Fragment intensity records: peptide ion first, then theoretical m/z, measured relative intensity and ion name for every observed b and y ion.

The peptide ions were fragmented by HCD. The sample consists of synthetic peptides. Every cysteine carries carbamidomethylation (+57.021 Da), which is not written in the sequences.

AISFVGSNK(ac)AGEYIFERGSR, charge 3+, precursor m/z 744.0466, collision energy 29
175.119 / 3% y1; 185.128 / 12% b2; 272.160 / 10% b3; 475.274 / 2% y4; 604.316 / 2% y5; 607.302 / 3% y10²⁺; 642.820 / 7% y11²⁺; 727.873 / 7% y12²⁺
784.894 / 9% y13²⁺; 828.410 / 20% y14²⁺; 856.921 / 100% y15²⁺; 906.455 / 52% y16²⁺; 979.990 / 16% y17²⁺; 1023.506 / 72% y18²⁺

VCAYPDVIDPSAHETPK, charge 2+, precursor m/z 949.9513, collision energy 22
244.166 / 7% y2; 260.106 / 13% b2; 331.143 / 54% b3; 345.213 / 4% y3; 474.256 / 2% y4; 494.207 / 44% b4; 591.260 / 2% b5; 611.315 / 4% y5
703.352 / 37% y13²⁺; 706.286 / 4% b6; 784.883 / 19% y14²⁺; 805.355 / 12% b7; 820.402 / 16% y15²⁺; 828.372 / 1% b15²⁺; 866.437 / 47% y8; 900.417 / 11% y16²⁺
918.439 / 12% b8; 981.464 / 21% y9; 1033.466 / 19% b9; 1094.548 / 20% y10; 1193.616 / 6% y11; 1308.643 / 4% y12; 1405.696 / 100% y13; 1425.647 / 2% b13
1554.689 / 3% b14; 1568.759 / 5% y14; 1639.796 / 6% y15; 1655.737 / 5% b15

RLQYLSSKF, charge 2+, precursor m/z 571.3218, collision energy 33
166.086 / 14% y1; 270.192 / 3% b2; 294.181 / 25% y2; 337.703 / 2% b5²⁺; 381.213 / 12% y3; 398.251 / 19% b3; 468.245 / 8% y4; 488.782 / 4% b8²⁺
561.314 / 34% b4; 581.329 / 2% y5; 674.398 / 61% b5; 761.430 / 69% b6; 848.462 / 100% b7; 976.557 / 15% b8

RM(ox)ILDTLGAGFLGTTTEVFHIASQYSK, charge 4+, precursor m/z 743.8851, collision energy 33
147.113 / 31% y1; 234.145 / 24% y2; 373.697 / 13% b6²⁺; 397.208 / 18% y3; 430.239 / 9% b7²⁺; 458.750 / 34% b8²⁺; 494.268 / 14% b9²⁺; 522.779 / 16% b10²⁺
525.267 / 9% y4; 530.312 / 19% b4; 540.777 / 9% y9²⁺; 612.299 / 20% y5; 645.339 / 31% b5; 683.336 / 41% y6; 686.349 / 7% y19³⁺; 705.357 / 16% y12²⁺
726.373 / 8% b20³⁺; 746.387 / 73% b6; 755.880 / 21% y13²⁺; 796.420 / 32% y7; 806.404 / 15% y14²⁺; 834.915 / 100% y15²⁺; 859.471 / 30% b7; 891.457 / 42% y16²⁺
897.459 / 9% b17²⁺; 916.492 / 54% b8; 933.479 / 41% y8; 964.991 / 10% y17²⁺; 987.529 / 21% b9; 993.502 / 24% y18²⁺; 1044.551 / 72% b10; 1057.531 / 20% y20²⁺
1080.547 / 50% y9; 1164.597 / 7% y22²⁺; 1179.616 / 20% y10; 1191.619 / 28% b11; 1308.658 / 13% y11; 1409.706 / 12% y12; 1668.823 / 7% y15

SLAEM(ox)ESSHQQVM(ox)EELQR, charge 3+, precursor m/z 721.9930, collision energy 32
175.119 / 15% y1; 201.123 / 95% b2; 272.160 / 26% b3; 303.178 / 8% y2; 401.203 / 5% b4; 411.195 / 8% y6²⁺; 416.262 / 16% y3; 460.729 / 2% y7²⁺
545.304 / 17% y4; 622.764 / 6% b11²⁺; 657.317 / 21% y10²⁺; 674.347 / 30% y5; 700.833 / 13% y11²⁺; 744.349 / 31% y12²⁺; 808.870 / 41% y13²⁺; 821.382 / 39% y6
882.388 / 57% y14²⁺; 920.451 / 21% y7; 946.909 / 30% y15²⁺; 982.428 / 100% y16²⁺; 1048.509 / 18% y8; 1176.568 / 17% y9; 1313.627 / 5% y10

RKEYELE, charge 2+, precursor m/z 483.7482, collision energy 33
148.060 / 46% y1; 261.145 / 29% y2; 285.203 / 5% b2; 289.158 / 6% b4²⁺; 353.680 / 14% b5²⁺; 410.222 / 20% b6²⁺; 414.246 / 18% b3; 577.309 / 15% b4
706.352 / 100% b5; 819.436 / 18% b6

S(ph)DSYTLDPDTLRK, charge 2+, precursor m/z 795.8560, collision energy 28
147.113 / 2% y1; 283.033 / 3% b2; 303.214 / 2% y2; 370.065 / 7% b3; 416.298 / 1% y3; 517.346 / 12% y4; 529.796 / 4% y9²⁺; 533.128 / 2% b4
611.327 / 9% y10²⁺; 634.176 / 3% b5; 654.843 / 13% y11²⁺; 712.357 / 4% y12²⁺; 729.425 / 100% y6; 844.452 / 32% y7; 862.287 / 3% b7; 957.536 / 21% y8
1058.584 / 29% y9; 1221.647 / 7% y10

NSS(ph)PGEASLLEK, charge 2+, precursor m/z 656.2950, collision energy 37
147.113 / 67% y1; 202.082 / 31% b2; 276.155 / 56% y2; 369.081 / 22% b3; 389.239 / 48% y3; 472.258 / 57% y9²⁺; 502.324 / 28% y4; 589.356 / 48% y5
660.393 / 64% y6; 789.435 / 64% y7; 846.457 / 100% y8; 943.509 / 83% y9

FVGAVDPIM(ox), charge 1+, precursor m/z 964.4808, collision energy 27
166.053 / 9% y1; 247.144 / 3% b2; 279.137 / 7% y2; 304.166 / 4% b3; 375.203 / 13% b4; 376.190 / 100% y3; 474.271 / 5% b5; 491.217 / 43% y4
589.298 / 11% b6; 590.285 / 3% y5; 661.323 / 1% y6; 686.351 / 1% b7; 718.344 / 7% y7; 799.435 / 7% b8